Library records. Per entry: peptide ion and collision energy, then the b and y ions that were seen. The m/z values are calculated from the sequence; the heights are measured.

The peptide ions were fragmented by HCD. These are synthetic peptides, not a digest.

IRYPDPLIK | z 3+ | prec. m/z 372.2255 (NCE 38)
[270.19, 100] [b2]
[433.26, 68] [b3]
[147.11, 55] [y1]
[260.20, 51] [y2]
[645.34, 34] [b5]
[470.33, 27] [y4]
[373.28, 19] [y3]
[235.67, 11] [y4(2+)]
[742.39, 5] [b6]
[217.13, 2] [b3(2+)]
[585.36, 1] [y5]
[530.31, 1] [b4]
[293.18, 1] [y5(2+)]

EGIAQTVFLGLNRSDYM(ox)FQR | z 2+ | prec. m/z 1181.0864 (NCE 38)
[175.12, 100] [y1]
[300.16, 31] [b3]
[1601.83, 27] [b15]
[187.07, 24] [b2]
[760.34, 19] [y5]
[450.25, 18] [y3]
[303.18, 17] [y2]
[371.19, 15] [b4]
[600.30, 12] [b6]
[499.25, 10] [b5]
[699.37, 3] [b7]

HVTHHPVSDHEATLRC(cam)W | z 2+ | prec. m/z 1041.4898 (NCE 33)
[1470.68, 100] [y12]
[1072.50, 57] [y8]
[612.30, 41] [b5]
[475.24, 25] [b4]
[923.43, 22] [y15(2+)]
[237.13, 19] [b2]
[1607.74, 17] [y13]
[338.18, 15] [b3]
[1010.48, 14] [b9]
[804.37, 12] [y13(2+)]
[806.40, 9] [y6]
[872.90, 9] [y14(2+)]
[1274.56, 8] [y10]
[735.84, 8] [y12(2+)]
[972.96, 8] [y16(2+)]
[1744.80, 5] [y14]
[1187.53, 4] [y9]
[1373.63, 4] [y11]
[859.43, 4] [b15(2+)]
[735.36, 4] [y5]
[935.44, 4] [y7]
[808.42, 3] [b7]
[574.27, 3] [b10(2+)]

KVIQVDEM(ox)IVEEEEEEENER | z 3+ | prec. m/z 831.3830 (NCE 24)
[805.33, 100] [y6]
[1072.57, 97] [b9]
[934.37, 79] [y7]
[959.49, 79] [b8]
[676.29, 75] [y5]
[536.79, 66] [b9(2+)]
[480.25, 59] [b8(2+)]
[1171.64, 54] [b10]
[547.25, 54] [y4]
[1063.42, 50] [y8]
[1192.46, 46] [y9]
[418.20, 45] [y3]
[1321.50, 45] [y10]
[586.32, 43] [b10(2+)]
[568.38, 38] [b5]
[715.37, 37] [b12(2+)]
[650.84, 37] [b11(2+)]
[779.89, 27] [b13(2+)]
[175.12, 25] [y1]
[304.16, 21] [y2]
[341.25, 21] [b3]
[844.41, 20] [b14(2+)]
[812.45, 19] [b7]
[1300.68, 18] [b11]
[683.41, 13] [b6]
[661.25, 12] [y10(2+)]
[469.31, 12] [b4]
[908.93, 11] [b15(2+)]
[596.73, 10] [y9(2+)]
[710.79, 9] [y11(2+)]
[228.17, 7] [b2]
[1420.57, 7] [y11]
[467.69, 5] [y7(2+)]

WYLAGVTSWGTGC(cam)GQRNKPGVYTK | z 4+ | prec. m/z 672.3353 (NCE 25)
[811.91, 100] [y15(2+)]
[779.73, 76] [y22(3+)]
[666.33, 55] [y18(3+)]
[742.04, 55] [y21(3+)]
[350.15, 44] [b2]
[718.36, 38] [y20(3+)]
[904.95, 37] [y16(2+)]
[998.99, 34] [y18(2+)]
[948.46, 29] [y17(2+)]
[783.40, 25] [y14(2+)]
[664.37, 20] [y6]
[834.08, 16] [y23(3+)]
[732.87, 14] [y13(2+)]
[603.63, 14] [y16(3+)]
[463.23, 14] [b3]
[1048.52, 13] [y19(2+)]
[878.44, 12] [b8]
[690.36, 11] [b6]
[632.64, 11] [y17(3+)]
[1077.03, 10] [y20(2+)]
[567.31, 8] [y5]
[147.11, 6] [y1]

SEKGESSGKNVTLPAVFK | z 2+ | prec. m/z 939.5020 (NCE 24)
[561.34, 100] [y5]
[831.46, 81] [y16(2+)]
[1317.66, 80] [b13]
[792.92, 63] [b16(2+)]
[866.45, 63] [b17(2+)]
[767.42, 47] [y15(2+)]
[294.18, 47] [y2]
[531.24, 25] [b5]
[743.38, 23] [b15(2+)]
[1347.76, 22] [y13]
[988.58, 21] [y9]
[1584.82, 20] [b16]
[890.42, 20] [b9]
[674.42, 19] [y6]
[1103.53, 18] [b11]
[393.25, 16] [y3]
[775.47, 15] [y7]
[1204.58, 12] [b12]
[659.34, 10] [b13(2+)]
[618.27, 8] [b6]
[1260.73, 8] [y12]
[874.54, 8] [y8]
[705.30, 7] [b7]